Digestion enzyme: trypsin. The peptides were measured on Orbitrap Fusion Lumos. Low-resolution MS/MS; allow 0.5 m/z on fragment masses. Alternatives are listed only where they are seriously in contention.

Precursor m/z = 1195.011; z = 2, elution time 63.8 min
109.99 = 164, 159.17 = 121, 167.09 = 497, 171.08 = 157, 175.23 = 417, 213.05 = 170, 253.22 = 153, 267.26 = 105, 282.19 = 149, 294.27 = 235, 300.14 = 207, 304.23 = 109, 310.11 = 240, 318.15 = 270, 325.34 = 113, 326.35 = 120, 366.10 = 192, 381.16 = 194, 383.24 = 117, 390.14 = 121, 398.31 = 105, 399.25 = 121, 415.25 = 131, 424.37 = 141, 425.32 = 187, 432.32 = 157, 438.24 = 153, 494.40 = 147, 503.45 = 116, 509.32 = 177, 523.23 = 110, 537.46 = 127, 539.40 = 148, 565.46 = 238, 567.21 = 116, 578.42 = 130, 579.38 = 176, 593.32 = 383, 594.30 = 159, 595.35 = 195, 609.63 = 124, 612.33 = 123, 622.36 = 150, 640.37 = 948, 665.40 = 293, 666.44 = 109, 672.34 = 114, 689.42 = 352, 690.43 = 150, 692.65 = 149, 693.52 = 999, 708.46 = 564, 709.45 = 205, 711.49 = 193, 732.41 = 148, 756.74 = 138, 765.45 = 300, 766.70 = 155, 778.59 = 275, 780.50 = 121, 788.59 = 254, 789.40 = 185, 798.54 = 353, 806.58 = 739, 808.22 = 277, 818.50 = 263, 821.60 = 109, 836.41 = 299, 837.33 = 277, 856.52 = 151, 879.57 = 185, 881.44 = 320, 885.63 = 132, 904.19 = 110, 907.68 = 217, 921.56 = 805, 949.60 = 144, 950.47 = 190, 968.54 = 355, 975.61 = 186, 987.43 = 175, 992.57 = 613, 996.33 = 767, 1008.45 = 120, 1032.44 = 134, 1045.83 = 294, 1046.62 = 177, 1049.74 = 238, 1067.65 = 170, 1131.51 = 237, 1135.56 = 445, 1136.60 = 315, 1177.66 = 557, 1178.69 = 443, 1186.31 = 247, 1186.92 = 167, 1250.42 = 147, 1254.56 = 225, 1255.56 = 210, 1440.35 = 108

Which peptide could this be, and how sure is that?
1. IGEVH[+57.0215]DGAATMDWMEQEQER, probability 90%

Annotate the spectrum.
* 159.17 = immonium W
* 171.08 = b2
* 175.23 = y1
* 282.19 = b3-H2O
* 300.14 = b3
* 304.23 = y2
* 399.25 = b4
* 415.25 = y3-NH3
* 432.32 = y3
* 565.46 = a5
* 593.32 = b5
* 594.30 = b5 M+1
* 672.34 = y5-NH3
* 689.42 = y5
* 708.46 = b6
* 709.45 = b6 M+1
* 765.45 = b7
* 818.50 = y6 or b8-H2O
* 836.41 = b8
* 879.57 = a9
* 949.60 = y7
* 996.33 = y16++
* 1135.56 = y8
* 1136.60 = y8 M+1
* 1186.31 = parent-H2O++
* 1254.56 = b12
* 1255.56 = b12 M+1

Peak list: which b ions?
b2, b3, b4, b5, b6, b7, b8 and b12.

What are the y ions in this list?
y1, y2, y3, y5, y7, y8 and y16.

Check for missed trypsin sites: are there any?
None.

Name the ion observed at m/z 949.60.
m/z 949.60 represents y7, namely the last 7 residues (MEQEQER), charge 1+.